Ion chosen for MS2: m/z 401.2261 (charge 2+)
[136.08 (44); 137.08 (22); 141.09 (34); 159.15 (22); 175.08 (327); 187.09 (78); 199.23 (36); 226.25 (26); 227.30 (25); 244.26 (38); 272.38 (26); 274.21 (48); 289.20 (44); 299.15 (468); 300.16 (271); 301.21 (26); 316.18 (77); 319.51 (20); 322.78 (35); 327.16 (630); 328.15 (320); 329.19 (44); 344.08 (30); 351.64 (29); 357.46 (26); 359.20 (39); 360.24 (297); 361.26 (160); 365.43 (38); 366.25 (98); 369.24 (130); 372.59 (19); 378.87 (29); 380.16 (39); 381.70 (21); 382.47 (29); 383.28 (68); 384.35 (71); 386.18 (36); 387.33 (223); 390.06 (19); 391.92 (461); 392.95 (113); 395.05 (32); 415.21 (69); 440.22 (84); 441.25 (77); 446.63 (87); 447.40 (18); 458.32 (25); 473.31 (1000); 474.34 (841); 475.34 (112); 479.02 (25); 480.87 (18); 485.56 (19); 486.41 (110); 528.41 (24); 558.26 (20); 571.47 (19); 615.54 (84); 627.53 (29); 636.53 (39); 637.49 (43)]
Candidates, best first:
  ADEVLVR (firm)
Modifications: none; Chemical formula: C34H60N10O12; Calculated mass: 800.4392 Da; Error: -2.0 ppm; Intensity explained: 23%; Backbone bonds with an ion: 5 of 6
Annotation:
159.15  a2
175.08  y1
187.09  b2
274.21  y2
316.18  b3
369.24  y3-H2O
387.33  y3
391.92  parent-H2O 2+
415.21  b4
486.41  y4
528.41  b5
615.54  y5
627.53  b6

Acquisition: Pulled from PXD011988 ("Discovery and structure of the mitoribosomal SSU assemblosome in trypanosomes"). organism=Trypanosoma brucei brucei TREU927. Conditions of this sample: strain: TREU927; material: affinity-purified mitoribosomal small subunit assembly intermediate. Protein digestion was performed with trypsin. Source instrument: LTQ Orbitrap Elite. Fragment masses are of low resolution, good to about 0.5 m/z.